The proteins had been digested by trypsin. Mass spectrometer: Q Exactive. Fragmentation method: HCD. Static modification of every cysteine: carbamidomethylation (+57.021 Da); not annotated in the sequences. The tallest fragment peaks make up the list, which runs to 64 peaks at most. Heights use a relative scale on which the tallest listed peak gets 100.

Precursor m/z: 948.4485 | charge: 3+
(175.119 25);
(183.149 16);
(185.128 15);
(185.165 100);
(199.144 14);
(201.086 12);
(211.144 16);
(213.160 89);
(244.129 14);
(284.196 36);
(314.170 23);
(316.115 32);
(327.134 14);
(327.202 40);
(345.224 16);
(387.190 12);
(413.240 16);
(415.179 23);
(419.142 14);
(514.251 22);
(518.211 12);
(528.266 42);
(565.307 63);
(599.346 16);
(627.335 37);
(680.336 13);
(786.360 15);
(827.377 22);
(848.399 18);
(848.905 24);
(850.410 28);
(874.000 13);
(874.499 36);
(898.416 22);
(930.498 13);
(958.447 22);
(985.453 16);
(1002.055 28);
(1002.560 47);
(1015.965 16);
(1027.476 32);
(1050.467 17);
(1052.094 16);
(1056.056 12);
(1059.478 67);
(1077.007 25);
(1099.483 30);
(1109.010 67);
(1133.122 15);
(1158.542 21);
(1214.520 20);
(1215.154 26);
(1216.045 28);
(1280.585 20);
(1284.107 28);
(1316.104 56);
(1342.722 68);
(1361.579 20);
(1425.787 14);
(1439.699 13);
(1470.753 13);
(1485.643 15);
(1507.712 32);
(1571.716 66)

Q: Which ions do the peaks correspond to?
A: y(1) +R 175.119, y(3) +AV 345.224, y(5) +GY 565.307, y(6) +D 680.336, y(7) +M[+15.9949] 827.377, y(8) +A 898.416, y(9) +S 985.453, y(10) +N 1099.483, y(11) +D 1214.520, y(12) +F 1361.579, y(14) +PL 1571.716, y(14)(2+) 786.360, y(15)(2+) +K 850.410, y(17)(2+) +TD 958.447, y(18)(2+) +D 1015.965, y(19)(2+) +S 1059.478, y(20)(2+) +V 1109.010, y(21)(2+) +V 1158.542, y(22)(2+) +D 1216.045, y(23)(2+) +E 1280.585, y(24)(2+) +A 1316.104, b(2) +VL 213.160, b(3) +A 284.196, b(4) +E 413.240, b(5) +D 528.266, b(6) +V 627.335, y(14)-CH4SO 1507.712, y(19)-CH4SO(2+) 1027.476, y(19)-H2O(2+) 1050.467, y(20)-CH4SO(2+) 1077.007, y(24)-CH4SO(2+) 1284.107, a(2) 185.165, internal PL-CO 183.149, internal LA 185.128, internal VV 199.144, internal AE 201.086, internal PL 211.144, internal DK 244.129, internal LAE 314.170, internal AED 316.115, internal AEDV 415.179, internal SDTD 419.142

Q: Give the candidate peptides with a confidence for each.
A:
1. VLAEDVVSDTDKPLFDNSAM[+15.9949]DGYAVR | 99%